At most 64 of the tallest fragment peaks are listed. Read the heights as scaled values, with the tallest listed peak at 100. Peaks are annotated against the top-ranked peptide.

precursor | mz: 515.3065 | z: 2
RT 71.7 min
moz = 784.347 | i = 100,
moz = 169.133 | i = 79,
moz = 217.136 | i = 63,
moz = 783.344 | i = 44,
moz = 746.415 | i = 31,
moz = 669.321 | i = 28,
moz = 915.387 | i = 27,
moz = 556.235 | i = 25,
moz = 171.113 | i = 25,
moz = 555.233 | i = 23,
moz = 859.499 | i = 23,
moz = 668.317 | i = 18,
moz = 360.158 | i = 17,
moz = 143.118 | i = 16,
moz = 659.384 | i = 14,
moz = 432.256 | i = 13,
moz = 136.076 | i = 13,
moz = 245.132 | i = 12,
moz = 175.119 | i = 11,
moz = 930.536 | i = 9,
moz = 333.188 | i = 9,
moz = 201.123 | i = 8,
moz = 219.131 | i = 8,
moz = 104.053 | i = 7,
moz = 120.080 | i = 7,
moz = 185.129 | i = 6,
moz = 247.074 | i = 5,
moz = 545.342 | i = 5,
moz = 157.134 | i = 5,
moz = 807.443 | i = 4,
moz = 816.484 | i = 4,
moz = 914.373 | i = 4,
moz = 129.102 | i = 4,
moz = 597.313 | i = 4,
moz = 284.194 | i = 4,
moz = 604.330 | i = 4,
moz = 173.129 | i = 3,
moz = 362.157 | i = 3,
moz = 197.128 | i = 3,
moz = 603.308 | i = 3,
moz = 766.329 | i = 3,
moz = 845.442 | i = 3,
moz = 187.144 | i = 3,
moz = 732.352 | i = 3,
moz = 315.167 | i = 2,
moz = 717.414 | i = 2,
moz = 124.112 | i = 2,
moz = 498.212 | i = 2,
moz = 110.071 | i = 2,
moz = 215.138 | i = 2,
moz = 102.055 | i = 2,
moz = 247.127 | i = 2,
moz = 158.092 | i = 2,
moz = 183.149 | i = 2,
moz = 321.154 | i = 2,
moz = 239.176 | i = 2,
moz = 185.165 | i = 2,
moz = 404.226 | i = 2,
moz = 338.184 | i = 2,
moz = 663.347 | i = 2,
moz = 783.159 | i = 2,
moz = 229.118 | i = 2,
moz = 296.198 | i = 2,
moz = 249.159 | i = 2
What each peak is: 175.12: y1 +R; 333.19: y3 +AS; 432.26: y4 +V; 545.34: y5 +L; 659.38: y6 +N; 746.42: y7 +S; 859.50: y8 +L; 930.54: y9 +A; 171.11: b2 +VA; 284.19: b3 +L; 158.09: y1-NH3; 143.12: a2; 315.17: int LSN
Putative peptide: VALSNLVASR, 99%
Calculated monoisotopic mass: 1028.5978 Da
Precursor error: +0.6 ppm
Matched intensity: 22%
Backbone bonds with an ion: 8 of 9
Observed mass: 1028.598 Da
Order not shown by the fragments: A8-S9
Probably co-isolated: LMDIGC[Carbamidomethyl]YR, 2+, precursor 514.24. Ions: 245.13: b2; 338.18: y2; 360.16: b3; 498.21: y3; 555.23: y4; 668.32: y5; 783.34: y6

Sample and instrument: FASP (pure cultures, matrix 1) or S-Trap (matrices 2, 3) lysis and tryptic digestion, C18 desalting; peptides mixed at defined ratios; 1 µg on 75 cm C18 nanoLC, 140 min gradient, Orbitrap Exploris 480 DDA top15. The proteins underwent trypsin digestion. Instrument: Orbitrap Exploris 480, HCD.